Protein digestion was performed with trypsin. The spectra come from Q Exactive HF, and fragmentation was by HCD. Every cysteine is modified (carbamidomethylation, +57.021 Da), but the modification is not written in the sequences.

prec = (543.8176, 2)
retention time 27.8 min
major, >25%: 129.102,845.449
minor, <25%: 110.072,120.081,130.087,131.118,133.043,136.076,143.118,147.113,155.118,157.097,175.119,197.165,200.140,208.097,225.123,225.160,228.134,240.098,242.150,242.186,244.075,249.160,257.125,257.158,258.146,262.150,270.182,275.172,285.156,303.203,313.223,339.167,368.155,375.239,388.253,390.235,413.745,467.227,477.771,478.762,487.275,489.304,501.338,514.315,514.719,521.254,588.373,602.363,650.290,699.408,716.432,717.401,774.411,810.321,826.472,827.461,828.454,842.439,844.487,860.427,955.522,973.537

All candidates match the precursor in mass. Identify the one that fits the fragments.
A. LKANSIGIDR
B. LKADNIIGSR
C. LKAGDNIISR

Option C.

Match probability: 99%
What each peak is: 845.449 -> y8, 487.275 -> y9++, 774.411 -> y7, 602.363 -> y5, 242.186 -> b2, 175.119 -> y1, 478.762 -> y9-NH3++, 313.223 -> b3, 262.150 -> y2, 375.239 -> y3, 225.160 -> b2-NH3, 973.537 -> y9